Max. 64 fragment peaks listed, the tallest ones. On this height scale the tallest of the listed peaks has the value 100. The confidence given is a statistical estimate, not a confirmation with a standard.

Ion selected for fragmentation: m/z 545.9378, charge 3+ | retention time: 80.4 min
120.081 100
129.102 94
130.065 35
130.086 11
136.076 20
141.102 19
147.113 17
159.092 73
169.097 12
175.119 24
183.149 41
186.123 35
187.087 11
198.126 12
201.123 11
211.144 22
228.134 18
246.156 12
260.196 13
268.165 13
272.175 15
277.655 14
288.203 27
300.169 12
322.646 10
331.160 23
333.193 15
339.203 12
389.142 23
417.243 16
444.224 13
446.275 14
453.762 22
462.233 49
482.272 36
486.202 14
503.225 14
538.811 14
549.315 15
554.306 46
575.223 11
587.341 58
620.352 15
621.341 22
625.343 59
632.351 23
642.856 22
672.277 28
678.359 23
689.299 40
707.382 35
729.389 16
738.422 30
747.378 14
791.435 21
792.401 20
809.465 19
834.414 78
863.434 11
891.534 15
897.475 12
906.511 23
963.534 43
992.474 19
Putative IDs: {"KMENWLSDWWLK": "99%"}
Modified residues: none
Calculated mass: 1634.7915 Da
Bond coverage: 8 of 11
From protein: Carnitine O-acetyltransferase (CRAT, Q08DN5)
Protein positions: 93-104
Order taken from the database: K1-N4
Fragment assignments: y1-H2O at 129.10 | y1-NH3 at 130.09 | y1 at 147.11 | Imm-W at 159.09 | y2 at 260.20 | internal SDW at 389.14 | y3 at 446.28 | b4-NH3 at 486.20 | b4 at 503.23 | internal SDWW at 575.22 | y4 at 632.35 | b5-NH3 at 672.28 | b5 at 689.30 | y5 at 747.38 | y6 at 834.41

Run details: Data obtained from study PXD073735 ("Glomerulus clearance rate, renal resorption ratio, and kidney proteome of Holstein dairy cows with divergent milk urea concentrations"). The sample is from Bos taurus. Sample conditions: strain: German Holstein; material: kidney cortex and medulla; medium: total mixed ration, 15% crude protein. Digestion was done with trypsin. Instrument of acquisition: Q Exactive HF.